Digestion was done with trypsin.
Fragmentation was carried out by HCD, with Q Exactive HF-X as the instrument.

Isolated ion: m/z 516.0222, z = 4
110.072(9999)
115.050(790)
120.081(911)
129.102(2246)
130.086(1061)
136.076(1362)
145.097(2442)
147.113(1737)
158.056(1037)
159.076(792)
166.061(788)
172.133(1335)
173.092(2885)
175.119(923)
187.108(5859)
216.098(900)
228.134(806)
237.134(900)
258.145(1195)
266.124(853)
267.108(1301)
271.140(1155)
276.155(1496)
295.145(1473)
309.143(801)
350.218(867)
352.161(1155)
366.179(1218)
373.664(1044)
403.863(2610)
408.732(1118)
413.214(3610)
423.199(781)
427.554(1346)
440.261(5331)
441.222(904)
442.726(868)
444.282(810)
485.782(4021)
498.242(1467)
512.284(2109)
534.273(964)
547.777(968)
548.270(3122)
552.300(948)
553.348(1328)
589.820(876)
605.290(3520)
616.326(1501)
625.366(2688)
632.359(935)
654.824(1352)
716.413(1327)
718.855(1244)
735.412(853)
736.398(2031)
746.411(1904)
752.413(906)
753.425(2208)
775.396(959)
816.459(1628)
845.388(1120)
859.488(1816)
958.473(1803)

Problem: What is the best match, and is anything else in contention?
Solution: {"DVHQHEVIHNVQLVHEK": 0.99}

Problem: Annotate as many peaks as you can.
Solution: immonium H = 110.07 | y1-H2O = 129.10 | y1-NH3 = 130.09 | y1 = 147.11 | a2 = 187.11 | internal-VQ = 228.13 | internal-VH = 237.13 | y2-H2O = 258.15 | internal-HQ = 266.12 | internal-HE = 267.11 | y2 = 276.16 | b5 2+ = 309.14 | internal-VIH = 350.22 | b3 = 352.16 | internal-HEV = 366.18 | b6 2+ = 373.66 | b10 3+ = 403.86 | y3 = 413.21 | b7 2+ = 423.20 | y4 = 512.28 | b9 2+ = 548.27 | y9 2+ = 552.30 | b10 2+ = 605.29 | y15 3+ = 616.33 | y5 = 625.37 | b11 2+ = 654.82 | b12 2+ = 718.86 | y6-H2O = 735.41 | y6-NH3 = 736.40 | y6 = 753.43 | b13 2+ = 775.40 | b7 = 845.39 | b8 = 958.47
Apparently also in the isolation window: TGGTYIPPAR (2+, m/z 516.78): b2 = 159.08 | y1 = 175.12 | b3 = 216.10 | y4 = 440.26 | y5 = 553.35 | y6 = 716.41